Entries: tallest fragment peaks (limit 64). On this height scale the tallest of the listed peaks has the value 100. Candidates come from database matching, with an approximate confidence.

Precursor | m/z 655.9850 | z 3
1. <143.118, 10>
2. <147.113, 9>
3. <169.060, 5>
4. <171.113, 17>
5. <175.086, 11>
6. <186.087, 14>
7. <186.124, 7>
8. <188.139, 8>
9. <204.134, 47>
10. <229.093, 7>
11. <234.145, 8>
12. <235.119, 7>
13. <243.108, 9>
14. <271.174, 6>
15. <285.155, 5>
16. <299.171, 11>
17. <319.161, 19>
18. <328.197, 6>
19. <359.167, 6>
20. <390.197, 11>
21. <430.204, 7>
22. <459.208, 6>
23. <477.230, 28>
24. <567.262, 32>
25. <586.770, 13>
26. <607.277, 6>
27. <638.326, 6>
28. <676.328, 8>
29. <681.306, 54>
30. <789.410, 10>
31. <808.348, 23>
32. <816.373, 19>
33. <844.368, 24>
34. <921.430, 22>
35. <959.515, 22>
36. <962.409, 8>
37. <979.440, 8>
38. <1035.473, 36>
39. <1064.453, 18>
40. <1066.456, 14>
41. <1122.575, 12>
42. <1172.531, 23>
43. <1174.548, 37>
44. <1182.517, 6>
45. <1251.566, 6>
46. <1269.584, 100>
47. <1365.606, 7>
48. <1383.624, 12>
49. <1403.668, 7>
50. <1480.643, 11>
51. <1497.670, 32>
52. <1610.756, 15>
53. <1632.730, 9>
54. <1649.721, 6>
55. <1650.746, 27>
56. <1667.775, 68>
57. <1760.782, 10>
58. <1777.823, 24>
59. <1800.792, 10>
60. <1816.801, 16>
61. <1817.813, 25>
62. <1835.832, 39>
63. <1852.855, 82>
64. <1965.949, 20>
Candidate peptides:
1) RSDAHNYYGILNNVDSK | very strong
Mods: none
Share of listed intensity explained: 21%
Cleavages seen: 11 of 16
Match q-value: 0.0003
Protein: Putative subtilase family protein (NCAV_0189, A0A2K5AP55)
Residues: 1511-1527
Identified fragments: y1 (147.11), y2 (234.15), b3 (359.17), b4 (430.20), b5 (567.26), y6 (676.33), b6 (681.31), y7 (789.41), a7 (816.37), b7 (844.37), y9 (959.52), b9 (1064.45), y10 (1122.58), parent (1965.95)

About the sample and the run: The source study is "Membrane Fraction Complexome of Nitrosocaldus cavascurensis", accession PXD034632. The sample originates from Candidatus Nitrosocaldus cavascurensis. The study investigates the subunit composition of the archaeal ammonia monooxygenase (AMO) complex using blue-native PAGE complexome profiling of membrane protein complexes. This dataset covers the thermophilic ammonia-oxidizing archaeon Nitrosocaldus cavascurensis, grown as a bioreactor batch culture; selected gel bands from one membrane preparation were analysed by mass spectrometry. Experimental condition: material: cell membrane fraction; medium: freshwater medium with 1 mM ammonium chloride and 1 mM pyruvate; setting: bioreactor batch culture at 68 °C, pH 7.0; extract: n-dodecyl-beta-D-maltoside solubilized membrane proteins, blue-native PAGE gel bands. Proteins were cut into peptides with trypsin. Mass spectrometer used: Q Exactive HF. Note that fragments of known charge are reported as if singly charged.